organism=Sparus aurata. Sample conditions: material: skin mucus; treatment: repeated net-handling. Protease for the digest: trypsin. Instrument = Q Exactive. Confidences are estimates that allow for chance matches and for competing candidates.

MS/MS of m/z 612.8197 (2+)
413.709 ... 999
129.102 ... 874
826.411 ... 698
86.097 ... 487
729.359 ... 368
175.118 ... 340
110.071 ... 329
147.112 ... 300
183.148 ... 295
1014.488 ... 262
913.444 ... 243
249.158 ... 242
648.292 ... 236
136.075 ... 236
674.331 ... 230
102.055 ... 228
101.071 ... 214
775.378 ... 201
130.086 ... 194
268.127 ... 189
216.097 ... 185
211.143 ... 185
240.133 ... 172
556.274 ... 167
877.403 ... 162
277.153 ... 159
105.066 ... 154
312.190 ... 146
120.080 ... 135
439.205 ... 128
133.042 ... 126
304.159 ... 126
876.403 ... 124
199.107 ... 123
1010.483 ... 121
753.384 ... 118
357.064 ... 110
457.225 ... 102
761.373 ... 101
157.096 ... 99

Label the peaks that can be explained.
immonium L/I at 86.097 | immonium Q at 101.071 | y1 at 175.118 | a2 at 183.148 | PT internal at 199.107 | b2 at 211.143 | SQ internal at 216.097 | b3 at 312.190 | y9(2+) at 413.709 | y10(2+) at 457.225 | y12(2+) at 556.274 | y8 at 729.359 | y9 at 826.411 | y10 at 913.444 | y11 at 1014.488

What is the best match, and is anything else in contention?
1. LPTSPPGSQGAGR (99%)

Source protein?
Uncharacterized LOC115576412 (LOC115576412, A0A671WK44), residues 1812 to 1824.

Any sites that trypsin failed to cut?
The peptide contains none.